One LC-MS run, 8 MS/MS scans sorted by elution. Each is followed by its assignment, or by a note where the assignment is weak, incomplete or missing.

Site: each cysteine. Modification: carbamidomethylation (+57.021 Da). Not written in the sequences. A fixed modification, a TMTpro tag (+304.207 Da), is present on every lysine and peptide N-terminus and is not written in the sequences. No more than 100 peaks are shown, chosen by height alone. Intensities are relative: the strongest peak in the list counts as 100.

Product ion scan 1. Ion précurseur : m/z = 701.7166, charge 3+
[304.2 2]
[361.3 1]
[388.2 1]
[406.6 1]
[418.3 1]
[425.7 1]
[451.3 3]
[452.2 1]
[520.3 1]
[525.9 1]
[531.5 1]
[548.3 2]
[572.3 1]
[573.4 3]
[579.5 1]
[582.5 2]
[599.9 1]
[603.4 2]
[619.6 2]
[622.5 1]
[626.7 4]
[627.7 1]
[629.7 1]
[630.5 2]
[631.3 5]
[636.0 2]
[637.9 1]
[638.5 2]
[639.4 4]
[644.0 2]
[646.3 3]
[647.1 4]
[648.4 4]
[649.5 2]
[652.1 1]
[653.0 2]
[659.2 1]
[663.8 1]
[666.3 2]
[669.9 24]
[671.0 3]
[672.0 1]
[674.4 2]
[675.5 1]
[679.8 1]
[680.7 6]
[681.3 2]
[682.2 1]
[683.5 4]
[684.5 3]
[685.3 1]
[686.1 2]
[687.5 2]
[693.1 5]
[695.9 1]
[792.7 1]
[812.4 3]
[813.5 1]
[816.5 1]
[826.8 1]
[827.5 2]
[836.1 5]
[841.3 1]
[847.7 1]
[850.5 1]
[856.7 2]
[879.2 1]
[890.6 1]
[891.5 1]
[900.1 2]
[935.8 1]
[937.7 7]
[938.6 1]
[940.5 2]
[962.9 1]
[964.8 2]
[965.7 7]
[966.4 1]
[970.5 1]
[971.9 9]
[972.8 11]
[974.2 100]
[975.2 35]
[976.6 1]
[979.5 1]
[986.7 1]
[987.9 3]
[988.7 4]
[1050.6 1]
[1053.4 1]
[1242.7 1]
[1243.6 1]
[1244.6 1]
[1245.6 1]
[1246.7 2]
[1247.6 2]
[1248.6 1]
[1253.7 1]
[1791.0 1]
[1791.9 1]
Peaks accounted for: y1 at 451.3, y8^2+ at 646.3, b3 at 683.5, b4 at 812.4, y7-H2O^2+ at 573.4, y1 iso1 at 452.2, b4 iso1 at 813.5
ID: SQYEQLAEQN[Deamidated]RK, weak, 55%; alternatively SQYEQLAEQ[Deamidated]NRK, very weak, 35%

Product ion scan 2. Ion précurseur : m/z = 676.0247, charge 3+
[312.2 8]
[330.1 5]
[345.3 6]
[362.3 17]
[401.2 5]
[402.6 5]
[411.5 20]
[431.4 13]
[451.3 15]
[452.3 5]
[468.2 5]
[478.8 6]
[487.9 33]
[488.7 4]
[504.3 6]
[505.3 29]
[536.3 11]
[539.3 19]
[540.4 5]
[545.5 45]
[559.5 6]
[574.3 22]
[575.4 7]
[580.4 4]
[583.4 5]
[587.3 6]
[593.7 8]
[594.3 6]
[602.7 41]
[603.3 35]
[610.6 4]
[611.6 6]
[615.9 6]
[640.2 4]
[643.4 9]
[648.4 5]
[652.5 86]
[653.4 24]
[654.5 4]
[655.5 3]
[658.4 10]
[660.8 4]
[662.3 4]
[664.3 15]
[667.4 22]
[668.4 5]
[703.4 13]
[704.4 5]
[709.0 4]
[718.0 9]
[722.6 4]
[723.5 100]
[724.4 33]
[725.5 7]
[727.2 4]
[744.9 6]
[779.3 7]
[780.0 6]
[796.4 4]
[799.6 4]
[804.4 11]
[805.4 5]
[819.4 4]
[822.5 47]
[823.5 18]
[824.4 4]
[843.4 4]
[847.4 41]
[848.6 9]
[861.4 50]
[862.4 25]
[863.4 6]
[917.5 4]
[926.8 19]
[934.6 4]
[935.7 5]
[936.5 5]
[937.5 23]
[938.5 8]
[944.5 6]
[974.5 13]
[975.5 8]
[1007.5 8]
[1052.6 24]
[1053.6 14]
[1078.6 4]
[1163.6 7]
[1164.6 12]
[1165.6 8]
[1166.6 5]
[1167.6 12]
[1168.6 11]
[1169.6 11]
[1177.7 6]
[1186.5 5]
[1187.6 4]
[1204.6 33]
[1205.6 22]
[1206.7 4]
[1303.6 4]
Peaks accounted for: y2 at 312.2, y4 at 574.3, y5 at 703.4, y6 at 804.4, y7 at 861.4, y7^2+ at 431.4, y8 at 974.5, y8^2+ at 487.9, y9^2+ at 545.5, y10 at 1204.6, y10^2+ at 602.7, y11 at 1303.6, y14^2+ at 780.0, b1 at 468.2, b2 at 539.3, b4 at 723.5, b4^2+ at 362.3, b5 at 822.5, b6 at 937.5, b7 at 1052.6, b8^2+ at 583.4, b14^2+ at 926.8, y9-H2O^2+ at 536.3, y11-H2O^2+ at 643.4, b11-H2O^2+ at 718.0, y11^2+ or b3 at 652.5, b2 iso1 at 540.4, y4 iso1 at 575.4, y5 iso1 at 704.4, b4 iso1 at 724.4, y6 iso1 at 805.4, b5 iso1 at 823.5, y7 iso1 at 862.4, b6 iso1 at 938.5, y8 iso1 at 975.5, b7 iso1 at 1053.6, y10 iso1 at 1205.6
ID: YAIAVN[Deamidated]DLGTEYVHR, very strong, 98%
Mods: deamidation on N6 | Formula: C85[13C]7H141N21[15N]2O28 | Calculated monoisotopic mass: 2025.0492 Da

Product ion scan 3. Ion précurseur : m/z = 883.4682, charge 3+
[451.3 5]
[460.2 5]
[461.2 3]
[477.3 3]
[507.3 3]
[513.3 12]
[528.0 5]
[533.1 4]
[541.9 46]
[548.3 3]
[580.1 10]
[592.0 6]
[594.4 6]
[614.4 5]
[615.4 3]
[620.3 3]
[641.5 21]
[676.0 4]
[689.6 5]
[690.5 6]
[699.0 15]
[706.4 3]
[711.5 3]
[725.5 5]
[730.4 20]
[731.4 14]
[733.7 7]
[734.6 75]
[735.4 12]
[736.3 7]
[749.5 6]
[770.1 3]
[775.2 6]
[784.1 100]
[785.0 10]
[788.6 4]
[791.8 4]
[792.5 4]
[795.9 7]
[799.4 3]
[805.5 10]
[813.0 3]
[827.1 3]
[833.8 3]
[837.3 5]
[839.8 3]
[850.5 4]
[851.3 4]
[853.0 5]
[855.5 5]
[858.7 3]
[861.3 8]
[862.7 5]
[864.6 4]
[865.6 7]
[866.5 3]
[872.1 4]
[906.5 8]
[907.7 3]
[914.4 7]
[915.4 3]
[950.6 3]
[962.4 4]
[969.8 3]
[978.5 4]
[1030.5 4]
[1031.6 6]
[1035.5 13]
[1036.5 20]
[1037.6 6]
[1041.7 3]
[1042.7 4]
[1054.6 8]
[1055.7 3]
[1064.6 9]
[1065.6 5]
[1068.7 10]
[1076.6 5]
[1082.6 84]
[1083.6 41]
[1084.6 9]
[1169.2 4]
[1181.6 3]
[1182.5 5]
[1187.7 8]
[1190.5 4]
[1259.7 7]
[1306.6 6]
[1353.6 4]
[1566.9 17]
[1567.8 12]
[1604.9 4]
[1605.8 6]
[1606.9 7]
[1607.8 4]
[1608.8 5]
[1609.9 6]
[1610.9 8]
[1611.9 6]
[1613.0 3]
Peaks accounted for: y4 at 513.3, y5 at 614.4, y7 at 799.4, y8 at 914.4, y10 at 1082.6, y10^2+ at 541.9, y11 at 1181.6, y18^2+ at 950.6, b4 at 749.5, b5 at 850.5, b7 at 1054.6, b9^2+ at 641.5, b10^2+ at 699.0, b11^2+ at 734.6, b12 at 1566.9, b12^2+ at 784.1, b18^2+ at 1068.7, y10-H2O at 1064.6, b7-H2O at 1036.5, y8 iso1 at 915.4, b7-H2O iso1 at 1037.6, b7 iso1 at 1055.7, y10 iso1 at 1083.6, b12 iso1 at 1567.8
ID: TETITGFQVDAVPAN[Deamidated]GQTPIQR, very strong, 98%
Mods: deamidation on N15 | Formula: C109[13C]7H187N29[15N]2O39 | Calculated monoisotopic mass: 2647.3778 Da

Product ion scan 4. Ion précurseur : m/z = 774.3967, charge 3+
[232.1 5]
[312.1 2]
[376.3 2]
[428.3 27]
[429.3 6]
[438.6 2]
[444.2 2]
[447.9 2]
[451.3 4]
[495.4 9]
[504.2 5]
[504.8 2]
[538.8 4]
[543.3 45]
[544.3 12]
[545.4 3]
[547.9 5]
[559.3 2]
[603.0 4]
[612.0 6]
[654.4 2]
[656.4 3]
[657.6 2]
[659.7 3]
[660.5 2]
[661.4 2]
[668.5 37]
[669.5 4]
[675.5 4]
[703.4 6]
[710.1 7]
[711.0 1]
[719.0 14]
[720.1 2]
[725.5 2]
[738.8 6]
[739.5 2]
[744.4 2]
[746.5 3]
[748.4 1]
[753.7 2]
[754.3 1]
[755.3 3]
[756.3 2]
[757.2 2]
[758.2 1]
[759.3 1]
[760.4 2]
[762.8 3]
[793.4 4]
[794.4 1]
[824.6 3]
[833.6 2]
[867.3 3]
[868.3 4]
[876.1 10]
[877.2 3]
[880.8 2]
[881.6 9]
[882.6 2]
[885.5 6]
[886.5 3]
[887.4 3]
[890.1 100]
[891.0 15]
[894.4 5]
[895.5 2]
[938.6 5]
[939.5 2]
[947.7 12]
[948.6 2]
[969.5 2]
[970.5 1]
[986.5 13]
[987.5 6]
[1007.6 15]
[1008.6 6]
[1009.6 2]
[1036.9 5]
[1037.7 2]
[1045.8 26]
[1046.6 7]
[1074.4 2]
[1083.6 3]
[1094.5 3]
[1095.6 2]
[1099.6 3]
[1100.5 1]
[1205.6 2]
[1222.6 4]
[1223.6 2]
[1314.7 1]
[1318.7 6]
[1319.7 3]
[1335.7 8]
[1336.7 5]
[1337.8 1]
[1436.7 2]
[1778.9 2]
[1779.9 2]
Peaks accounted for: y2 at 232.1, y4 at 428.3, y5 at 543.3, y6 at 656.4, y8 at 885.5, y9 at 986.5, y10 at 1099.6, y12 at 1314.7, b1 at 376.3, b5 at 793.4, b6 at 894.4, b7 at 1007.6, b8 at 1094.5, b9 at 1222.6, b9^2+ at 612.0, b10 at 1335.7, b10^2+ at 668.5, b11 at 1436.7, b11^2+ at 719.0, b14 at 1778.9, b14^2+ at 890.1, b15^2+ at 947.7, b17^2+ at 1045.8, y9-NH3 at 969.5, b7-H2O^2+ at 495.4, b9-H2O^2+ at 603.0, b10-NH3 at 1318.7, b11-H2O^2+ at 710.1, b15-H2O^2+ at 938.6, y4 iso1 at 429.3, y5 iso1 at 544.3, b5 iso1 at 794.4, y8 iso1 at 886.5, b6 iso1 at 895.5, y9-NH3 iso1 at 970.5, y9 iso1 at 987.5, b7 iso1 at 1008.6, b8 iso1 at 1095.6, y10 iso1 at 1100.5, b9 iso1 at 1223.6, b10-NH3 iso1 at 1319.7, b10 iso1 at 1336.7, b14 iso1 at 1779.9
ID: ACADATLSQITNN[Deamidated]IDPVGR, moderate, 75%; alternatively ACADATLSQITN[Deamidated]NIDPVGR, very weak, 25%

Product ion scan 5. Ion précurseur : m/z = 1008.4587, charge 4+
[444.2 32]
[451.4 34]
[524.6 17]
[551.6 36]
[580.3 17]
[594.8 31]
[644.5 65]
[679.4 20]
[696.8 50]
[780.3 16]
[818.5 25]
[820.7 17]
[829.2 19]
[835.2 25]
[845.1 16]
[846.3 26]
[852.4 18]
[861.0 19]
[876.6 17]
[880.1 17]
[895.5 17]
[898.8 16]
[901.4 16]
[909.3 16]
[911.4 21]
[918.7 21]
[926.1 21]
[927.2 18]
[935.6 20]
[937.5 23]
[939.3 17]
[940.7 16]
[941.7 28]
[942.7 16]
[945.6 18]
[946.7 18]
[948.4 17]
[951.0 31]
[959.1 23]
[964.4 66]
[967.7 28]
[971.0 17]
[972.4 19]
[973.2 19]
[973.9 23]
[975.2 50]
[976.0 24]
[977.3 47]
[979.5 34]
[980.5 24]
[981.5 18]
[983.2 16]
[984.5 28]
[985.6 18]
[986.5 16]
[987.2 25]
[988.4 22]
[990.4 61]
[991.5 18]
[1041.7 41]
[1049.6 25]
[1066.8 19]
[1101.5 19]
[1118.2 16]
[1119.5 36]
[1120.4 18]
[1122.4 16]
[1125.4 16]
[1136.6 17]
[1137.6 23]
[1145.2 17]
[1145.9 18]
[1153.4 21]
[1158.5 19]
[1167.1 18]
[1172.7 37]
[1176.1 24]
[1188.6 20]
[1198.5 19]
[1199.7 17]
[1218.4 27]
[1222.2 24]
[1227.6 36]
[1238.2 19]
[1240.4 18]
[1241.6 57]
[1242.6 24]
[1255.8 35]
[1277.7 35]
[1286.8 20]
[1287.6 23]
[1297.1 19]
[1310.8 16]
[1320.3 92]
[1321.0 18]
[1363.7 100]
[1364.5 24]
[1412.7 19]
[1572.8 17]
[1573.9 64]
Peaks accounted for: y7 at 880.1, y13^2+ at 964.4, y15^2+ at 1049.6, y18^2+ at 1198.5, y20^2+ at 1255.8, y21^2+ at 1320.3, y22^2+ at 1363.7, b5 at 876.6, b8 at 1119.5, b17^2+ at 967.7, b8-H2O at 1101.5, b9-H2O at 1188.6, b10-H2O at 1287.6, b8 iso1 at 1120.4
ID: LTVEEATASVSEGGGLQGISMKDS[Phospho]DEEDEEDD, weak, 50%; alternatively LTVEEATASVSEGGGLQGIS[Phospho]MKDSDEEDEEDD, very weak, 20%

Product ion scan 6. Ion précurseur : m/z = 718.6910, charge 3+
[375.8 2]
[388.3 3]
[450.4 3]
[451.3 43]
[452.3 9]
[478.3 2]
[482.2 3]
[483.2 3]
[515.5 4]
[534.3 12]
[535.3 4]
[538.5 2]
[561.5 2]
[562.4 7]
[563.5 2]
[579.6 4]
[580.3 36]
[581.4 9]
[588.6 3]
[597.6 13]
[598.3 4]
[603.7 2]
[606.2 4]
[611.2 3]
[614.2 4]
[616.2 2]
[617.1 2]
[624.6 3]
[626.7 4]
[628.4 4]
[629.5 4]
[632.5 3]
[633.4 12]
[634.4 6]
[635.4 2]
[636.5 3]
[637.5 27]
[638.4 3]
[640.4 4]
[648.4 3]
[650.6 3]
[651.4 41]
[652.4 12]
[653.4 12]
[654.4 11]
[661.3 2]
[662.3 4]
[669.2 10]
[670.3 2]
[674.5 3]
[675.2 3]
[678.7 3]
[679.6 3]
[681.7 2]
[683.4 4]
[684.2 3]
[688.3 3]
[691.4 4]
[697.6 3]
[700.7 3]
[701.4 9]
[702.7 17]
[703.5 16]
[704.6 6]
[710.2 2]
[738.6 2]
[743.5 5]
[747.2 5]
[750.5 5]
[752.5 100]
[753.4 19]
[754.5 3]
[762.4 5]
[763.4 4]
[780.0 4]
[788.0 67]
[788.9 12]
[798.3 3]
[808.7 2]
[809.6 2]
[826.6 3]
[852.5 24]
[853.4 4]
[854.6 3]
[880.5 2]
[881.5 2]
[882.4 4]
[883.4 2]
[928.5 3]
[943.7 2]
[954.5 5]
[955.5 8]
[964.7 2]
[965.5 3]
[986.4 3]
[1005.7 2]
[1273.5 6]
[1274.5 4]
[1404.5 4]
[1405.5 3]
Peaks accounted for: y1 at 451.3, y2 at 580.3, y3 at 651.4, y5 at 881.5, y9^2+ at 701.4, b5 at 882.4, b8 at 1273.5, b8^2+ at 637.5, b9 at 1404.5, b9^2+ at 702.7, b10^2+ at 752.5, b11^2+ at 788.0, b12^2+ at 852.5, y2-H2O at 562.4, y3-H2O at 633.4, y2 iso1 at 581.4, y3 iso1 at 652.4, b5 iso1 at 883.4, b8 iso1 at 1274.5, b9 iso1 at 1405.5
ID: FN[Deamidated]ADEFEDMVAEK, strong, 95%
Mods: deamidation on N2 | Formula: C83[13C]14H146N16[15N]4O32S | Calculated monoisotopic mass: 2153.0484 Da

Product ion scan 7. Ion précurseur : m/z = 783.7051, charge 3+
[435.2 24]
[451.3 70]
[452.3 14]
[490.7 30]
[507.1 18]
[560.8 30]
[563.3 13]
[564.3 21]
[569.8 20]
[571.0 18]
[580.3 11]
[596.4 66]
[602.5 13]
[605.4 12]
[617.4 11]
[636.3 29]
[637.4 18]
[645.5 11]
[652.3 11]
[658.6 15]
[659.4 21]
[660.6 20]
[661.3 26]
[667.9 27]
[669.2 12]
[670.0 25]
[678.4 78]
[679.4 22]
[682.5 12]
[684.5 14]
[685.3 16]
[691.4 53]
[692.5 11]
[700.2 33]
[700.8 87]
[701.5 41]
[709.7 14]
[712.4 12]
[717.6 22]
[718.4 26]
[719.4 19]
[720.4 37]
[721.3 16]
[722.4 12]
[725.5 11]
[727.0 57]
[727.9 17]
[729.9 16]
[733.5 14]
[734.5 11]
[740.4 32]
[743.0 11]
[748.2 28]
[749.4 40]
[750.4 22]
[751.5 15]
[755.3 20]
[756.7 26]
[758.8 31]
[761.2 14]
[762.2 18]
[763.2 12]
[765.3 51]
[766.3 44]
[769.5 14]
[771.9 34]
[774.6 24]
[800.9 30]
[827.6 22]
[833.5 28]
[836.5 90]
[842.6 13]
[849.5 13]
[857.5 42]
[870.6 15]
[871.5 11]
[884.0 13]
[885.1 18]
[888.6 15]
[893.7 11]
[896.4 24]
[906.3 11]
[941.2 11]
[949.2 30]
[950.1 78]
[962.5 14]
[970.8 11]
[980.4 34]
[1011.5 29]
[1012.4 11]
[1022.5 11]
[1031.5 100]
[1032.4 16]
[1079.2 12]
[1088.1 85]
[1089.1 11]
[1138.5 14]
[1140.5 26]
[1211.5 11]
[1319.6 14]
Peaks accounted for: y3 at 435.2, y4 at 563.3, y5 at 678.4, y6 at 749.4, y7 at 896.4, y8 at 1011.5, y9 at 1140.5, y10 at 1211.5, y12^2+ at 685.3, y13^2+ at 758.8, b3 at 605.4, b4 at 720.4, b5 at 833.5, b6 at 980.4, b8 at 1138.5, b10^2+ at 670.0, b12^2+ at 800.9, b13^2+ at 836.5, b16^2+ at 1031.5, b17^2+ at 1088.1, b6-H2O at 962.5, b9-H2O^2+ at 596.4, y5 iso1 at 679.4, b4 iso1 at 721.3, y6 iso1 at 750.4, y8 iso1 at 1012.4
ID: GQN[Deamidated]DLM[Oxidation]GTAEDFADQFLR, weak, 55%; alternatively GQ[Deamidated]NDLM[Oxidation]GTAEDFADQFLR, weak, 40%

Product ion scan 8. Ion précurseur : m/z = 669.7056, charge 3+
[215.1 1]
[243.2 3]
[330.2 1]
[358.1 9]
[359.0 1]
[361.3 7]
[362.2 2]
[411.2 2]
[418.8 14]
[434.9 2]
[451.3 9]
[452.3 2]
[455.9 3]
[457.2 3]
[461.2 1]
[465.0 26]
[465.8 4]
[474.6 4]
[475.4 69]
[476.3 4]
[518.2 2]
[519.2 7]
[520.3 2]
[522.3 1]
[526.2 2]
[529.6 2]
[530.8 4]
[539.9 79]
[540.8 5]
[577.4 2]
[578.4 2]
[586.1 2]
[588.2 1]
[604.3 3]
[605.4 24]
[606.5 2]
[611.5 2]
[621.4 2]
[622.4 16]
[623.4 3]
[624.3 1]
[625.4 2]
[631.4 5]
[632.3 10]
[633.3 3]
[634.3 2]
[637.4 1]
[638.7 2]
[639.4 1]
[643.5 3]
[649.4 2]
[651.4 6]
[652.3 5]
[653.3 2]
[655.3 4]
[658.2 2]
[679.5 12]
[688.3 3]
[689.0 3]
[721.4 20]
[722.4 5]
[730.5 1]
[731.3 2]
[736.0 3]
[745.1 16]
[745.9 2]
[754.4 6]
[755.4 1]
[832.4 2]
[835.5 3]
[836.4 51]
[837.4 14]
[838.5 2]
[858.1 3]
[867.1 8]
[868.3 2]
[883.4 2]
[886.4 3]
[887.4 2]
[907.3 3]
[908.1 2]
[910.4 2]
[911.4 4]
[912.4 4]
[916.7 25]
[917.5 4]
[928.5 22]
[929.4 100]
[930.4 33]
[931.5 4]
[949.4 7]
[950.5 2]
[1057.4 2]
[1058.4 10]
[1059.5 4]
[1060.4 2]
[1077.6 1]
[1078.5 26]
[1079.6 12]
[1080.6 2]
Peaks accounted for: y4 at 519.2, y5 at 632.3, y6 at 731.3, y8 at 929.4, y9 at 1058.4, b2 at 475.4, b3 at 622.4, b4 at 721.4, b5 at 836.4, b5^2+ at 418.8, b6 at 949.4, b7 at 1078.5, b7^2+ at 539.9, b10^2+ at 688.3, b11^2+ at 745.1, b13^2+ at 867.1, b14^2+ at 916.7, y8-H2O at 911.4, b3-H2O at 604.3, b3-NH3 at 605.4, b10-H2O^2+ at 679.5, b2 iso1 at 476.3, y4 iso1 at 520.3, b3-NH3 iso1 at 606.5, b3 iso1 at 623.4, y5 iso1 at 633.3, b4 iso1 at 722.4, b5 iso1 at 837.4, y8 iso1 at 930.4, b6 iso1 at 950.5, y9 iso1 at 1059.5, b7 iso1 at 1079.6
ID: AVFVDLEPTVIDEVR[Deamidated], strong, 85%
Mods: citrullination on R15 | Formula: C85[13C]7H148N18[15N]2O29 | Calculated monoisotopic mass: 2006.0897 Da

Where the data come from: Organism of origin: Homo sapiens. Sample conditions: material: retina (macular punch inferior to fovea); mixed in multiplex: post-mortem interval 12 h and 18 h, 7 donors; fraction: high pH fraction 21% acetonitrile. Peptides were generated by digestion with trypsin. The measurements used Orbitrap Eclipse as the mass spectrometer and CID for fragmentation. MS2 resolution: low (0.5 m/z tolerance).